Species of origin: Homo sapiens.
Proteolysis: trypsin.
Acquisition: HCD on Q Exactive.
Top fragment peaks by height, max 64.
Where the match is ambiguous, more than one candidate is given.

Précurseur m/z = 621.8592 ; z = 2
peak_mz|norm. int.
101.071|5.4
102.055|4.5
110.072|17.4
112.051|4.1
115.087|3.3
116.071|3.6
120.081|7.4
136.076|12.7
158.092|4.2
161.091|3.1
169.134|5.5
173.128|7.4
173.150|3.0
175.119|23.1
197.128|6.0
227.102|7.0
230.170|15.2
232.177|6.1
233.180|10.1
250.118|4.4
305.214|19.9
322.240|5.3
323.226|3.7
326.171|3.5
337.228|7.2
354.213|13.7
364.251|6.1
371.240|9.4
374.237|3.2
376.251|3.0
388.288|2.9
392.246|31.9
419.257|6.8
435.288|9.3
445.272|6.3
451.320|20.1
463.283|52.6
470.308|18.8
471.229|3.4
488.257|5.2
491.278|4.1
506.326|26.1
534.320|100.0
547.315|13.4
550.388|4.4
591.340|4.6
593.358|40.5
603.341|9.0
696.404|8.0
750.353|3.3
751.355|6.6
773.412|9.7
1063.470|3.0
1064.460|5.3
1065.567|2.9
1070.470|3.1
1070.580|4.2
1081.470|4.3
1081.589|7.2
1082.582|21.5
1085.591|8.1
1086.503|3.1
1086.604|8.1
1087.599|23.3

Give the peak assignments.
101.071 is imm. Q | 102.055 is imm. E | 158.092 is y1-NH3 | 175.119 is y1 | 305.214 is whole tag | 354.213 is y3-NH3 | 371.240 is y3 | 419.257 is b1 | 470.308 is y4 | 547.315 is b2 | 696.404 is y6 | 773.412 is b4

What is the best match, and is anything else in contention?
#1 [+304.2071]-NQPEVPVR, 98%

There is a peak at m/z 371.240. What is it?
The ion at m/z 371.240 is y3, corresponding to the last 3 residues (PVR), charge 1+.

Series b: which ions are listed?
b1, b2 and b4.

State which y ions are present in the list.
y1, y3, y4 and y6.

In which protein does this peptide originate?
Transcription factor 20 (TCF20, Q9UGU0), residues 348 to 355.